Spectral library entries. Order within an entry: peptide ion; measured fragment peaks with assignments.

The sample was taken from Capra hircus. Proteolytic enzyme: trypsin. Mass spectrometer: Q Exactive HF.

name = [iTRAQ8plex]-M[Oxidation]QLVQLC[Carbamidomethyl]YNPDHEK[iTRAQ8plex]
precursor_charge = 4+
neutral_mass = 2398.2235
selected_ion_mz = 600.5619
        mz     I(rel)      label
================================
    101.07         65     imm. Q
    110.07         33     imm. H
    129.07          6
    131.12         10
    133.04         40 imm. C(cam)
    136.08         28     imm. Y
    141.09          6
    141.10          8
    145.10         12
    147.11         16
    153.11         33
    195.08          6
    196.14          9
    197.13         17
    201.18         29
    203.14         13
    203.18         14
    214.16         19  int QL-CO
    219.19         19
    221.19         12
    224.14          8
    226.63         41
    228.13         15     int VQ
    235.14         27
    242.15          8     int QL
    258.66         15
    274.12         14 int LC[Carbamidomethyl]
    276.66          8
    290.66         29
    292.69         10
    296.11         21 int C[Carbamidomethyl]Y-CO
    305.21         25  whole tag
    324.10         10 int C[Carbamidomethyl]Y
    324.69          6
    347.20         13
    350.15          6    int PDH
    359.21         20       y3++
    385.15         18
    388.24         21
    416.73          6       y4++
    438.14         10 int C[Carbamidomethyl]YN
    451.32         34         y1
    452.25         99         b1
    456.25         10   y5-H2O++
    465.25         25       y5++
    469.27         10   int QLVQ
    479.19          7   int PDHE
    488.31          7
    516.31         26   b2-CH4SO
    522.27          8       y6++
    552.31         16         a2
    562.35          8     y2-H2O
    580.30        100         b2
    625.30          7
    629.39         14   b3-CH4SO
    665.40         10         a3
    683.82          8       y8++
    693.39         39         b3
    711.31          8
    717.42         34         y3
    728.46          7   b4-CH4SO
    792.45         12         b4
    832.44          7         y4
    929.50         34         y5
Est. probability: 0.99

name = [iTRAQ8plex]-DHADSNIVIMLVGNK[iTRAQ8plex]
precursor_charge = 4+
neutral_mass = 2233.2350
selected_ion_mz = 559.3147
        mz     I(rel)      label
================================
    104.05         19     imm. M
    110.07          3     imm. H
    141.09          2
    145.10          3
    147.11          4
    153.11          2
    157.10          2     int VG
    165.44          1
    169.13          2
    185.16          3  int IV-CO
    201.18          7
    203.18          4
    205.19          3
    213.16          2     int IV
    217.14          6  int IM-CO
    219.19          6
    221.19          3
    223.20          2
    227.42          3
    227.44          1
    245.13          2     int IM
    279.15          3       b2++
    305.21          4  whole tag
    314.67          4       b3++
    330.15          2
    372.18         12       b4++
    385.16          2
    387.17          3
    401.71          1
    406.69          5   b5-H2O++
    415.70          9       b5++
    420.24          5         b1
    441.21          2
    449.72          4
    450.21          5
    451.31         12         y1
    455.20          1
    458.72         10
    461.30          2
    463.72         36   b6-H2O++
    472.22          2
    472.72        100       b6++
    506.26          2
    506.75          6
    515.17          2
    515.27         37
    520.26          4   b7-H2O++
    528.76          3
    529.26         86       b7++
    557.30          3         b2
    564.80          3
    565.36          5         y2
    566.35          2
    578.80         20       b8++
    605.35          4     y3-NH3
    621.38          2
    622.38         23         y3
    628.33          2         b3
    721.44          5         y4
    743.36          2         b4
    830.41          2
    944.43         14         b6
   1057.52          5         b7
   1156.58          6         b8
Est. probability: 0.99

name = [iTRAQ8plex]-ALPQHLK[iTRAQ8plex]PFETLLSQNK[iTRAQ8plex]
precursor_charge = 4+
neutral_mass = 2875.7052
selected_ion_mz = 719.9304
        mz     I(rel)      label
================================
    101.07         13     imm. Q
    105.07         10
    110.07        100     imm. H
    139.09         13
    141.09         24
    145.10         15
    147.11         34
    149.12         13
    159.10          7
    163.11         12
    165.90          6
    201.18         43
    203.18         37
    205.19         15
    216.10         11     int SQ
    217.13         14  int PF-CO
    219.19         33
    221.19         30
    223.20         17
    226.12          9     int PQ
    227.41         23
    245.13         18     int PF
    305.21         36  whole tag
    323.22          6
    333.22          8
    374.17         13    int PFE
    376.24         72         b1
    376.30          6
    388.28          9
    412.26         19
    426.25         43       b5++
    451.31         42         y1
    452.32          6
    457.20         14
    461.30         18
    466.30         34      b7+++
    468.79          7
    475.22         10
    482.80         18       b6++
    489.33         73         b2
    538.34          6
    548.01          7
    565.36         38         y2
    581.68          6
    588.84          6
    590.69         14     b10+++
    618.37         28
    624.37          7     b11+++
    624.70         10 b11+++ isotope
    676.40         19     y3-NH3
    686.44          8         a4
    698.95         49       b7++
    714.44         51         b4
    764.42          7
    780.45         36         y4
    851.51         16         b5
    886.05          8
    908.56         15 int PQHLK[iTRAQ8plex]
    914.05          9
    927.04          9  b11-H2O++
    964.59         14         b6
    981.62         10
   2086.08          9
   2885.50         10
Est. probability: 0.99